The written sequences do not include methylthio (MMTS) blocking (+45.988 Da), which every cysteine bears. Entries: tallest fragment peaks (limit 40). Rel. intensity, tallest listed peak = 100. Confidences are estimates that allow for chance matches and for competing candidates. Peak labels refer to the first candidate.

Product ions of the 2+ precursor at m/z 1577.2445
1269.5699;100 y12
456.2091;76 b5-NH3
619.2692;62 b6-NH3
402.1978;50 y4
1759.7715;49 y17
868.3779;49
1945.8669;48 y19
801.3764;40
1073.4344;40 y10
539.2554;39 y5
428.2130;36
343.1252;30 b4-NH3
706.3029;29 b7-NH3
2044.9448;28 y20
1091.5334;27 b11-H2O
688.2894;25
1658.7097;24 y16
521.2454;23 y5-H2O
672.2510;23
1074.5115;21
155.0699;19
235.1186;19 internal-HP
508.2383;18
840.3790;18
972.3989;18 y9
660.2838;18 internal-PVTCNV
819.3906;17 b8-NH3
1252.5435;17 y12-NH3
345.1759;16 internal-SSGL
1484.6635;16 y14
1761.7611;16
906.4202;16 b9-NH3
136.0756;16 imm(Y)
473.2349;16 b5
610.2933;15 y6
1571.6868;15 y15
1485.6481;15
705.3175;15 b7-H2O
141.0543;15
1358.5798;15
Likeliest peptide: QSSGLYSLSSVVSVTSSSQPVTCNVAHPATN
Assignment confidence: 90%
Monoisotopic mass: 3152.4754 Da
Explained intensity: 73%
Backbone bonds with an ion: 13 of 30
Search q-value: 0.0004
Measured neutral mass: 3152.474 Da
Termini: one end was not made by the enzyme
Residues whose order the peaks leave open: Q1-L5, Y6-V11, S13-V14, S18-Q19, P20-V21, C23-V25, P28-N31

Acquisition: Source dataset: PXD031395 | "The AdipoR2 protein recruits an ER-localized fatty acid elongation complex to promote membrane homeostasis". The study covers Caenorhabditis elegans and Homo sapiens. Sample conditions: strain: HEK293; material: cells; genotype: HA::AdipoR2 stable expression; extract: anti-HA immunoprecipitate; method: Q Exactive HF, HCD. The peptides result from digestion with trypsin. Fragmentation | HCD.